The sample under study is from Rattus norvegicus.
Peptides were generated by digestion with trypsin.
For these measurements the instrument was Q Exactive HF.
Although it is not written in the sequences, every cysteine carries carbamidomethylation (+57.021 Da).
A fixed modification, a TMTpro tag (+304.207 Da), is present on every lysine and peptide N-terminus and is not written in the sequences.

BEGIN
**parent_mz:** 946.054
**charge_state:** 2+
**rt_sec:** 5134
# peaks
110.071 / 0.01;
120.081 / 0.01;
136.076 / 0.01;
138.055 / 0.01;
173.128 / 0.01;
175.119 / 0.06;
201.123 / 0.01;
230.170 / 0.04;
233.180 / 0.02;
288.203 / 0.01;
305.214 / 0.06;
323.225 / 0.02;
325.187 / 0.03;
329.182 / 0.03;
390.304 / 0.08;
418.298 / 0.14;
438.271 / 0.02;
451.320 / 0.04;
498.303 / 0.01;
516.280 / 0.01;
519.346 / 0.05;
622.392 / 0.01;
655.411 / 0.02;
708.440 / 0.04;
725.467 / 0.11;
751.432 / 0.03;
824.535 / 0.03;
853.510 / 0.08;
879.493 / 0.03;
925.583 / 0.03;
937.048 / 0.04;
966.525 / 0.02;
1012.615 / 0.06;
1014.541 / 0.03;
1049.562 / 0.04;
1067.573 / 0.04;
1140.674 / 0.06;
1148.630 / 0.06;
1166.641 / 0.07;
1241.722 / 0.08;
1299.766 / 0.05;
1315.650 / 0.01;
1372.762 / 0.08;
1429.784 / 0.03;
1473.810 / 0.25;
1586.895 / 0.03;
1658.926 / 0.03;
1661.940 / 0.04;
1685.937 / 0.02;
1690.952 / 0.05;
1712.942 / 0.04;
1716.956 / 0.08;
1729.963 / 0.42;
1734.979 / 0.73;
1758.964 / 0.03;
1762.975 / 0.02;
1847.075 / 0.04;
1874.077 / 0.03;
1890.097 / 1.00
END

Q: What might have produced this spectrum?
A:
1. ITMTQSTVPLNLIR	99%

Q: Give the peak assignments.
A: 1473.810: y_13, 418.298: b_1, 725.467: y_6, 1241.722: y_11, 1372.762: y_12, 390.304: a_1, 1166.641: b_8, 175.119: y_1, 305.214: cleaved tag, 1012.615: y_9, 1140.674: y_10, 1148.630: b_8-H2O, 519.346: b_2, 1049.562: b_7-H2O, 1067.573: b_7, 708.440: y_6-NH3, 937.048: parent-H2O++, 824.535: y_7, 751.432: b_4, 325.187: int(PLN), 925.583: y_8, 879.493: b_5, 438.271: int(PLNL), 966.525: b_6, 498.303: y_4-NH3, 288.203: y_2, 622.392: a_3

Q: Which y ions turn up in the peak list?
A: y1, y2, y6, y7, y8, y9, y10, y11, y12 and y13.